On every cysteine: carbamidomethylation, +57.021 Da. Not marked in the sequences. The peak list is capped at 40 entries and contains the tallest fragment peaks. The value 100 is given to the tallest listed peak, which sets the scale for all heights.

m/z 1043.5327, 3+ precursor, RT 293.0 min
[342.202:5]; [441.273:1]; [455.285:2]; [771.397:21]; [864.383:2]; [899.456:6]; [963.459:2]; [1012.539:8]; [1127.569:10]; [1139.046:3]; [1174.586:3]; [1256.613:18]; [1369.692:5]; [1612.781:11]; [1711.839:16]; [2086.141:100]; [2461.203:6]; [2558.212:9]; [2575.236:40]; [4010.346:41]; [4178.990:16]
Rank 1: IDILVNNAAEQHVVENIEDLQPEQLER [90%]
Chemical formula: C134H218N38O48
Monoisotopic mass: 3127.5786 Da
Error: -0.7 ppm
Matched intensity: 49%
Species: Physcomitrium patens
Fragment annotation:
- 342.202: b_3
- 441.273: DILV internal
- 455.285: b_4
- 771.397: y_6
- 899.456: y_7
- 1012.539: y_8
- 1127.569: y_9
- 1256.613: y_10
- 1369.692: y_11
- 1612.781: y_13
- 1711.839: y_14
- 2461.203: y_21
- 2558.212: y_22-NH3
- 2575.236: y_22

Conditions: Taxonomy: Physcomitrium patens. Cleavage enzyme: trypsin. Instrument of acquisition: LTQ Orbitrap Velos.